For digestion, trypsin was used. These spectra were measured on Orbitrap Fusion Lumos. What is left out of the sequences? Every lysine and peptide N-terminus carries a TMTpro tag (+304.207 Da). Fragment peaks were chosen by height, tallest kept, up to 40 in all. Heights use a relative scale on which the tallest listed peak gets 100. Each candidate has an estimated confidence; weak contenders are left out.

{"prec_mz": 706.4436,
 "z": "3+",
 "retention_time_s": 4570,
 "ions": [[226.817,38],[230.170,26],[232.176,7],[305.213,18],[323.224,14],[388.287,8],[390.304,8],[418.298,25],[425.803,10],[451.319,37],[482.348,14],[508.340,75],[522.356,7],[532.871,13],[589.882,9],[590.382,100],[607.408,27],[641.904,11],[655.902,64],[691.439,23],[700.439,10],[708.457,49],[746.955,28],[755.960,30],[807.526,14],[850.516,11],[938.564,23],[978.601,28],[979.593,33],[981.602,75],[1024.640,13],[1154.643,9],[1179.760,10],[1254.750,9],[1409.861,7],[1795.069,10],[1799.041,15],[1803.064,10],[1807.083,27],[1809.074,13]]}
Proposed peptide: IKLTDMVTVGK - 99%
Chemical formula: C77[13C]21H172N16[15N]6O25S; Calculated mass: 2116.3111 Da; Error: -1.0 ppm; Share of listed intensity explained: 61%; Backbone bonds with an ion: 10 of 10; Order taken from the database: none
Fragment assignments: whole tag 305.21 | a_1+ 390.30 | b_1+ 418.30 | b_2++ 425.80 | y_1+ 451.32 | b_3++ 482.35 | y_2+ 508.34 | b_4++ 532.87 | b_5++ 590.38 | y_3+ 607.41 | b_6++ 655.90 | precursor-H2O+++ 700.44 | y_4+ 708.46 | b_8-H2O++ 746.96 | b_8++ 755.96 | y_5+ 807.53 | y_10++ 850.52 | y_6+ 938.56 | y_8+ 1154.64 | b_5+ 1179.76 | b_7+ 1409.86